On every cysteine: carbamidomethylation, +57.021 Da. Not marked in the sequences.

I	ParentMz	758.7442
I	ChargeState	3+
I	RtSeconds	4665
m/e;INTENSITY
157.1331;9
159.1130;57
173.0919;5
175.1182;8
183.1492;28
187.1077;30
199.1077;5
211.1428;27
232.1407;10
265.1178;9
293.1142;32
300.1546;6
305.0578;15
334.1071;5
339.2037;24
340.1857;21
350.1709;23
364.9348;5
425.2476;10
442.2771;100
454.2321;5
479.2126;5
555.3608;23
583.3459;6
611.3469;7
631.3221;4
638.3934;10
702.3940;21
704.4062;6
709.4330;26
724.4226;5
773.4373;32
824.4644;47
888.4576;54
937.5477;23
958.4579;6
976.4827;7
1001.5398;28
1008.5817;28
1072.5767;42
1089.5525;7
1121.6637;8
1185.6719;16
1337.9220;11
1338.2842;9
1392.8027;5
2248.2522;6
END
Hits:
1. SVYEPLQ(deam)TGLIAIDAM(ox)IPIGR [65%]
2. SVYEPLQTGLIAIDAM(ox)IPIGR isolated at M+1 [25%]
The 1 Da shift has two readings: isotope or deamidation.
Ions assigned (best match): 159.1130: a2, 175.1182: y1, 183.1492: int PL-CO, 187.1077: b2, 211.1428: int PL, 232.1407: y2, 265.1178: int YE-CO, 293.1142: int YE, 300.1546: int AID, 334.1071: int DAM(ox), 340.1857: int EPL, 350.1709: b3, 425.2476: y4-NH3, 442.2771: y4, 479.2126: b4, 555.3608: y5, 638.3934: y6-CH4SO, 702.3940: y6, 709.4330: y7-CH4SO, 773.4373: y7, 824.4644: y8-CH4SO, 888.4576: y8, 937.5477: y9-CH4SO, 958.4579: b9-H2O, 1001.5398: y9, 1008.5817: y10-CH4SO, 1072.5767: y10, 1089.5525: b10, 1121.6637: y11-CH4SO, 1185.6719: y11

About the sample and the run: Proteins were digested with trypsin. Note that the data were acquired on Q Exactive HF with HCD fragmentation.